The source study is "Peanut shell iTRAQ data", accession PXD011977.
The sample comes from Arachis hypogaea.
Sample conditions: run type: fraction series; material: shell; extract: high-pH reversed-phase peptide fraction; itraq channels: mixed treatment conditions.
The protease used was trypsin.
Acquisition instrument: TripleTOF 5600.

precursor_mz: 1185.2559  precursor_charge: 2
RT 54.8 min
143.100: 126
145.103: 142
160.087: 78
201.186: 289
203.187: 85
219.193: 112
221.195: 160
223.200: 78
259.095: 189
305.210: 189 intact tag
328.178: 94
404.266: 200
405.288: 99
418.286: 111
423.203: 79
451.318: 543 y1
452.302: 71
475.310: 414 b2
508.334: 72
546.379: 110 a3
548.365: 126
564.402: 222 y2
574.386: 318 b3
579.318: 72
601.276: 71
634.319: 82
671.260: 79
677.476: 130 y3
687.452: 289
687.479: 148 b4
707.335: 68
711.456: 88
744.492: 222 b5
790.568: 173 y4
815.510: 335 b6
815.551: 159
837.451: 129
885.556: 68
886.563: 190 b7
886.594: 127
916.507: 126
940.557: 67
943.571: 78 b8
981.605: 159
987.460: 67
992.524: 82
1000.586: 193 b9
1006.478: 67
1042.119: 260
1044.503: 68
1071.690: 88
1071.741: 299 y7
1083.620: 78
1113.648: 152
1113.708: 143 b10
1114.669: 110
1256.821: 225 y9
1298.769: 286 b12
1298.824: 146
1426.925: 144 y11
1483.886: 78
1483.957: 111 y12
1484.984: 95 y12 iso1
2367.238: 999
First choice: (itraq8)-VAVLGAAGGIGQPLALLIK(itraq8)
Chance of being right: 99%
Molecular formula: C96[13C]14H193N27[15N]2O27
Mass error: -2.5 ppm
Bonds covered: 14 of 18
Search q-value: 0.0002
Observed mass: 2368.497 Da
Residues whose order the peaks leave open: V1-A2, G11-Q12, P13-A15